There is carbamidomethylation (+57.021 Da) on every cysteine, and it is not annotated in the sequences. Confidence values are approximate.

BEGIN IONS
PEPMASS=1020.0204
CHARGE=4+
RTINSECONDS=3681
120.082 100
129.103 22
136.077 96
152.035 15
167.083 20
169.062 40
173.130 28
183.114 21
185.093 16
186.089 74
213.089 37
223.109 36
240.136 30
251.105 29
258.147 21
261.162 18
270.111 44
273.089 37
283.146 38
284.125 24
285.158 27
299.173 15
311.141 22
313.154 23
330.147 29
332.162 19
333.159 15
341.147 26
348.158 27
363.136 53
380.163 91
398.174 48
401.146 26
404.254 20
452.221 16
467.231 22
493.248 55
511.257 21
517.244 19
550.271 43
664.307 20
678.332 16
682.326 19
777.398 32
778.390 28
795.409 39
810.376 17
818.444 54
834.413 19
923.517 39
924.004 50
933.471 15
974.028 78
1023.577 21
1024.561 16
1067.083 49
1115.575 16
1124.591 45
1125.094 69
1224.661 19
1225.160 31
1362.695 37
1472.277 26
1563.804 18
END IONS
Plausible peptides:
#1 GQVSYFLGPDAPSYFSLDSVTGILTVSTQLDREEKEK [fairly high, 90%]
Mods: none | Chemical formula: C182H282N44O62 | Calculated mass: 4076.0266 Da | Precursor mass error: +6.3 ppm | Explained intensity: 73% | Source protein: Protocadherin-20 (PCDH20, Q8N6Y1) | Organism: Homo sapiens | Order not fixed by the main ion series: G1-Q2, S4-F6, G8-F15, S16-L17, G22-V26, S27-L30, R32-E34, K35-K37
Peak identities: F immonium = 120.082, Y immonium = 136.077, SYF-18 internal = 380.163, y17^2 = 974.028, b2 = 186.089, y20^2 isotope = 1125.094, y6 = 818.444, y19^2 = 1067.083, SYF internal = 398.174, y20^2 = 1124.591, GPD internal = 270.111, b2-17 = 169.062, y16^2 = 923.517, b7 = 795.409, YF-28 internal = 283.146, PD internal = 213.089, y11 = 1362.695, SY-28 internal = 223.109, b7-18 = 777.398, y22^2 isotope = 1225.160, SY internal = 251.105, PSY-18 internal = 330.147, b7-17 = 778.390, b3 = 285.158, PSY internal = 348.158, GPDA internal = 341.147, PDA internal = 284.125, y1-18 = 129.103, YF internal = 311.141, y18^2 = 1023.577, y2-18 = 258.147, SYFL internal = 511.257, b6-18 = 664.307, y3 = 404.254, PS-18 internal = 167.083, b6 = 682.326, y22^2 = 1224.661, b8-18 = 834.413, b5-18 = 517.244, FL internal = 261.162, PS internal = 185.093, y7 = 933.471

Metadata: The biological material was derived from Homo sapiens. The digestion used trypsin. Tandem mass spectra were obtained by HCD.